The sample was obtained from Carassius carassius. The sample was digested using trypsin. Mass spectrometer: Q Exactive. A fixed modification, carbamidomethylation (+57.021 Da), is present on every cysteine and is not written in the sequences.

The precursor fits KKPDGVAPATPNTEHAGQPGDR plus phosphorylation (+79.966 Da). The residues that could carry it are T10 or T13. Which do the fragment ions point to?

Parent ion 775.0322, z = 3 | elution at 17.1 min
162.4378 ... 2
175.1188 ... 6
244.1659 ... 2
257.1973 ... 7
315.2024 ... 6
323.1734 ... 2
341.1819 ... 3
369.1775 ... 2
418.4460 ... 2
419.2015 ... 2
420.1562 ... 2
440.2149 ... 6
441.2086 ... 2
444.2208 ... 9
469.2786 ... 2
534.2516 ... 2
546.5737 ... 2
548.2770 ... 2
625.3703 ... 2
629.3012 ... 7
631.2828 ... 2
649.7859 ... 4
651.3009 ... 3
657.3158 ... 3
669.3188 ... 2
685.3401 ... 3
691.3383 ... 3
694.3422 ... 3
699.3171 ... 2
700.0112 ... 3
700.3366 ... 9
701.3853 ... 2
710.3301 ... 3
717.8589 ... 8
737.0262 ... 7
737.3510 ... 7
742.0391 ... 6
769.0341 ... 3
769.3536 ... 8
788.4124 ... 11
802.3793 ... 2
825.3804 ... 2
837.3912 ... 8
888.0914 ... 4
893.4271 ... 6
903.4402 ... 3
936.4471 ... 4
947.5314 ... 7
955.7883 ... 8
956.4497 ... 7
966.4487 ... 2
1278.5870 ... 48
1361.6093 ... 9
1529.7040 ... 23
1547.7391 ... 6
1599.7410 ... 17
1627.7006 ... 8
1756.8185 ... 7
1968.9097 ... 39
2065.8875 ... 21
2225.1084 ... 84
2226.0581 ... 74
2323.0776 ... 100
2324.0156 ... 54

T10 carries the modification: KKPDGVAPAT[Phospho]PNTEHAGQPGDR. y10++ at 534.2516 and y12 at 1278.5870 can be explained by T10 but not by T13.

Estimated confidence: secure, 99%
Marked peaks: 2323.0776 precursor, 1278.5870 y12, 1968.9097 y20-H3PO4, 1529.7040 y15-H3PO4, 1361.6093 y13-H3PO4, 444.2208 y4, 700.3366 y7, 769.3536 precursor-NH3+++, 1627.7006 y15, 837.3912 y8, 257.1973 b2, 629.3012 y6, 1756.8185 y18-H3PO4, 947.5314 b10-H3PO4, 175.1188 y1, 440.2149 internal-PDGVA, 936.4471 y19-H3PO4++, 769.0341 precursor-H2O+++, 341.1819 internal-KPD, 966.4487 y9, 369.1775 internal-PDGV, 625.3703 b6, 631.2828 y12-NH3++, 419.2015 y8++, 534.2516 y10++, 469.2786 b4